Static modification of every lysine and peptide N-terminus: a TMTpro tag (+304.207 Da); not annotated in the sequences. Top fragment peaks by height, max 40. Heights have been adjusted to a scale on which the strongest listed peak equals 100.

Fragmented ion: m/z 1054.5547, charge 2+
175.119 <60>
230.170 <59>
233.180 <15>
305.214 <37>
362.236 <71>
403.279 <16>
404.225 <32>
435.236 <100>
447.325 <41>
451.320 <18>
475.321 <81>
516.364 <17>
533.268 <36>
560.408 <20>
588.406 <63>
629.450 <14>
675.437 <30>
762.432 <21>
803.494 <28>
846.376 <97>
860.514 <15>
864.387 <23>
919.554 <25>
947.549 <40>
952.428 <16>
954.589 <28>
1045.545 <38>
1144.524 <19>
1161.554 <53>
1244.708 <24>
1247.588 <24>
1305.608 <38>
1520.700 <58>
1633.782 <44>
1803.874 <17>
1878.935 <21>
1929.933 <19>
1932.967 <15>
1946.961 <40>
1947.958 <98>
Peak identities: 175.119: y1 +R, 404.225: y3 +TQ, 533.268: y4 +E, 864.387: y6 +W(+15.99)E, 1161.554: y9 +PLS, 1305.608: y11 +GS, 1520.700: y13 +SQ, 1633.782: y14 +L, 362.236: b1 +G, 475.321: b2 +L, 588.406: b3 +L, 675.437: b4 +S, 803.494: b5 +Q, 860.514: b6 +G, 947.549: b7 +S, 1244.708: b10 +PLS, 846.376: y6-H2O, 1144.524: y9-NH3, 447.325: a2, 560.408: a3, 919.554: a7, 1045.545: precursor-H2O++, 305.214: tag ion
Ranking:
#1 GLLSQGSPLSW(+15.99)EETQR (70%)
#2 none of these (30%)
Observed mass: 2107.095 Da

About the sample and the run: The sample derives from Mus musculus. Conditions of this sample: strain: C57BL/6J; genotype: wild type; mixed in run: ages 6, 15, 24 and 30 months. Digestion enzyme: trypsin. Instrument of acquisition: Orbitrap Fusion Lumos.